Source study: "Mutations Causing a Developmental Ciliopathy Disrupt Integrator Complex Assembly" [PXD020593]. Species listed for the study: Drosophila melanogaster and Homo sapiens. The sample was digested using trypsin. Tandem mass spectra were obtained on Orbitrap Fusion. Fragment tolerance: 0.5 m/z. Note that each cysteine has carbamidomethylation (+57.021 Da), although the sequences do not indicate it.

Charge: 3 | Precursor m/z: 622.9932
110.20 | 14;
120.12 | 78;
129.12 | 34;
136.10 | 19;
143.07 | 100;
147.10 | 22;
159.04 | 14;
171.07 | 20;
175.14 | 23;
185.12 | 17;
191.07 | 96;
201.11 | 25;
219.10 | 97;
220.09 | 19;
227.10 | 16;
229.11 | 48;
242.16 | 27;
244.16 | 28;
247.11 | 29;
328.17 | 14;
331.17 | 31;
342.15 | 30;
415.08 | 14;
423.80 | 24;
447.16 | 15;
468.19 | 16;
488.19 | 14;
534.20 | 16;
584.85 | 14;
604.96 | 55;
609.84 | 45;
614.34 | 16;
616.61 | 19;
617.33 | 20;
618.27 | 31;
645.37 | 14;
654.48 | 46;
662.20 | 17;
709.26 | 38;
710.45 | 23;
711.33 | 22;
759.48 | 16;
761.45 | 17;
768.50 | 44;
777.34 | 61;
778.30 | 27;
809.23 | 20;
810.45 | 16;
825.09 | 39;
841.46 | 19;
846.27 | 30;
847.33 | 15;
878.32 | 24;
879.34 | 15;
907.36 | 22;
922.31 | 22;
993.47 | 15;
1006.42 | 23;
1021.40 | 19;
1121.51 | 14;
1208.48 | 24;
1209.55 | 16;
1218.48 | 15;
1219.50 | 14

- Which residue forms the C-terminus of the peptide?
  Residue: lysine (K).

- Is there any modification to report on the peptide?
  No, there is none to report.

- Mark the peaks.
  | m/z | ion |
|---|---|
| 129.12 | y1-H2O+ |
| 147.10 | y1+ |
| 191.07 | a2+ |
| 219.10 | b2+ |
| 227.10 | y2-NH3+ |
| 244.16 | y2+ |
| 331.17 | y3+ |
| 447.16 | b4+ |
| 468.19 | y4+ |
| 604.96 | y11++ |
| 654.48 | y12++ |
| 759.48 | y7-H2O+ or y14-H2O++ |
| 768.50 | y14++ |
| 777.34 | y7+ |
| 778.30 | y7+ iso1 |
| 825.09 | y15++ |
| 878.32 | y8+ |
| 879.34 | y8+ iso1 |
| 1006.42 | y9+ |
| 1121.51 | y10+ |
| 1208.48 | y11+ |
| 1209.55 | y11+ iso1 |

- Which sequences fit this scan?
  {"SMIDLVSDQTPVIHSPK": "99%"}

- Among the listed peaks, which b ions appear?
  b2 and b4.